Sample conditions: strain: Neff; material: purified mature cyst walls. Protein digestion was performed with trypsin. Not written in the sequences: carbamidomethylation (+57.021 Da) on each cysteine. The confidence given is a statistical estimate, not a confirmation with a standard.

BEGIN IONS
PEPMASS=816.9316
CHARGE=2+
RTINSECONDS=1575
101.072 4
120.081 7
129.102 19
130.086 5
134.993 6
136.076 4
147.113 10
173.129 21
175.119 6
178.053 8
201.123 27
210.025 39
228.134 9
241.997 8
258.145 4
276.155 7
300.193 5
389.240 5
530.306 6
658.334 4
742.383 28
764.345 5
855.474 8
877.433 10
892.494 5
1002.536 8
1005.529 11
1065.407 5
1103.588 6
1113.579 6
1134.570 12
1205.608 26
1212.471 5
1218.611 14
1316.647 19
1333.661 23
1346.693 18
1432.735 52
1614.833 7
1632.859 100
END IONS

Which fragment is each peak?
101.07 = imm Q; 129.10 = y1-H2O; 130.09 = y1-NH3; 147.11 = y1; 173.13 = a2; 201.12 = b2; 228.13 = int VQ; 258.15 = y2-H2O; 276.16 = y2; 300.19 = b3; 389.24 = y3; 658.33 = y11-H2O++; 764.35 = y6; 877.43 = y7; 1005.53 = y8; 1113.58 = b10; 1134.57 = y9; 1205.61 = y10; 1316.65 = y11-NH3; 1333.66 = y11; 1432.74 = y12; 1632.86 = p

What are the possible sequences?
TVVQAEKLDEMLEK - firm

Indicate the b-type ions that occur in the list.
b2, b3 and b10.

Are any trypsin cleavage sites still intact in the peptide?
Missed after K7; count 1.

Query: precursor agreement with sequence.
We calculate m/z 816.9293, so the error is +2.8 ppm.

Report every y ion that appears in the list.
y1, y2, y3, y6, y7, y8, y9, y10, y11 and y12.